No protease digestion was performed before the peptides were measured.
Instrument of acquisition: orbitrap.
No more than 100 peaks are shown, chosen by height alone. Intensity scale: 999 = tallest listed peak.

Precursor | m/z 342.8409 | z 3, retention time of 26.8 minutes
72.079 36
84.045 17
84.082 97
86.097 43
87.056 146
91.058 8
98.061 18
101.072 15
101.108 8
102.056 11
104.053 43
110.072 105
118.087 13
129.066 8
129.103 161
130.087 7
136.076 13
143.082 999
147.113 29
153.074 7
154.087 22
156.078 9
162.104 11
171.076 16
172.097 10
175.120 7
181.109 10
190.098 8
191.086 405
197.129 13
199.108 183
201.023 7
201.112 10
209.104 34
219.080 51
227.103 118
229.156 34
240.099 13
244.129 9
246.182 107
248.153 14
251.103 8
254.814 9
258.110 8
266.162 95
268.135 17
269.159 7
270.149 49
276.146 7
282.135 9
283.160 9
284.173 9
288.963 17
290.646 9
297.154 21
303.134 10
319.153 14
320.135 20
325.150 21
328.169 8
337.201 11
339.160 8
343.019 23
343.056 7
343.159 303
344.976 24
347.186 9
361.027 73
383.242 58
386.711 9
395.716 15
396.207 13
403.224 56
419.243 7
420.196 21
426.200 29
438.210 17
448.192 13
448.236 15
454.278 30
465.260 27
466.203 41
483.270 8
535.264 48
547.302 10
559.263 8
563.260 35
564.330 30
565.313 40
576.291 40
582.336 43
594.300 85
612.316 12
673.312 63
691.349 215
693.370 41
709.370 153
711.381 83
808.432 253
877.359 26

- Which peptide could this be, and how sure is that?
  SMPEQAHKV, probability 0.99

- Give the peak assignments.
  84.045 imm(E-18) | 84.082 imm(K-17) | 101.072 imm(Q) | 101.108 imm(K) | 102.056 imm(E) | 104.053 imm(M) | 110.072 imm(H) | 118.087 y1 | 191.086 a2 | 219.080 b2 | 229.156 y2-17 | 246.182 y2 | 270.149 y7^3 | 283.160 y5-17^2 | 337.201 int. AHK | 347.186 y6-18^2 | 383.242 y3 | 395.716 y7-18^2 | 396.207 y7-17^2 | 426.200 int. PEQA | 454.278 y4 | 465.260 int. QAHK | 466.203 int. EQAH | 563.260 int. PEQAH | 565.313 y5-17 | 582.336 y5 | 691.349 int. PEQAHK | 693.370 y6-18 | 711.381 y6 | 808.432 y7